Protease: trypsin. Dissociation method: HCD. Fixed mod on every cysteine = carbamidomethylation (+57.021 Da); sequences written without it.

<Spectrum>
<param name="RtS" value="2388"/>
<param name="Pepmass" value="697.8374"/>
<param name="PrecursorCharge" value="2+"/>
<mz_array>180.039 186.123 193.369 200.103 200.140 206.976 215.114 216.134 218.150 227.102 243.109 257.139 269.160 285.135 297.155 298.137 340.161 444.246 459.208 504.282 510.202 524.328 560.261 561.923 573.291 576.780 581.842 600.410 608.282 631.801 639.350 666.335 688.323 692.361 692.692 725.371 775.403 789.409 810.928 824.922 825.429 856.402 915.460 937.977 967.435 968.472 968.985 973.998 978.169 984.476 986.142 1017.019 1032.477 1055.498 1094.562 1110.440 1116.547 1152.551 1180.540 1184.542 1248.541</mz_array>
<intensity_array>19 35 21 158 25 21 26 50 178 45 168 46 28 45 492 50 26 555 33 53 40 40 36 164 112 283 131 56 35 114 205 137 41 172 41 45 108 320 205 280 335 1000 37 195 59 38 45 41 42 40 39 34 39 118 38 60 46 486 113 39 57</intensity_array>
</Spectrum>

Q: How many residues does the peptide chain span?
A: It contains 13 residues.

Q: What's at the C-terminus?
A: Lysine, K.

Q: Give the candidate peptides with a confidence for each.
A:
1) (+43.01)-AQPAQPADEPAEK (prob. 95%)

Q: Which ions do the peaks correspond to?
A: internal AQ (200.103) | a2 (215.114) | internal EP (227.102) | b2 (243.109) | internal QPA (297.155) | internal EPA (298.137) | b3 (340.161) | y4 (444.246) | y5 (573.291) | y11++ (576.780) | y12-H2O++ (631.801) | y6 (688.323) | y8 (856.402) | y9-NH3 (967.435) | y9 (984.476) | y10 (1055.498) | y11 (1152.551) | b12 (1248.541)

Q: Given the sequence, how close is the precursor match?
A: Compared with the calculated m/z (697.8310), the error amounts to +9.2 ppm.

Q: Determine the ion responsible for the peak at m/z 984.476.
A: That peak, m/z 984.476, is y9: the last 9 residues (QPADEPAEK), charge 1+.